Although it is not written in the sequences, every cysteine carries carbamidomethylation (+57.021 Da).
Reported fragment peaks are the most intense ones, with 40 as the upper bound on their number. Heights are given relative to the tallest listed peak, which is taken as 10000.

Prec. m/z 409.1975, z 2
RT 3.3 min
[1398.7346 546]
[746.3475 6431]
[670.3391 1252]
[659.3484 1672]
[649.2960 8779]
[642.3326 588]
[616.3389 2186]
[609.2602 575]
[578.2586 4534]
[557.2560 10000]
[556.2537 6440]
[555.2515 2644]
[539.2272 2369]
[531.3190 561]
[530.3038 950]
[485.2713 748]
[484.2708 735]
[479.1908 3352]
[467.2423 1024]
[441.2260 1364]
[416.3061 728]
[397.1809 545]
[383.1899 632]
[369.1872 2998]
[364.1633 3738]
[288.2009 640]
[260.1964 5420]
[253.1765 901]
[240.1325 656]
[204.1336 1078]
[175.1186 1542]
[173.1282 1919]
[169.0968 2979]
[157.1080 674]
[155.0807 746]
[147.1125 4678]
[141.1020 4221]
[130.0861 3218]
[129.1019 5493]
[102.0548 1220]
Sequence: APAVDCGK
Certainty: 0.99
Modifications: only the fixed ones
Calculated mass: 816.3800 Da
Bonds covered: 7 of 7
Order taken from the database: none
Assignments: 649.2960 (y6), 746.3475 (y7), 129.1019 (y1-H2O), 147.1125 (y1), 578.2586 (y5), 141.1020 (a2), 364.1633 (y3), 479.1908 (y4), 130.0861 (y1-NH3), 169.0968 (b2), 204.1336 (y2), 240.1325 (b3), 383.1899 (internal PAVD)

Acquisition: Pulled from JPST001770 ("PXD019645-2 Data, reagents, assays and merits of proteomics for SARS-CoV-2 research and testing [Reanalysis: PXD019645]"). The proteins were cleaved with trypsin. The data come from Orbitrap Fusion Lumos.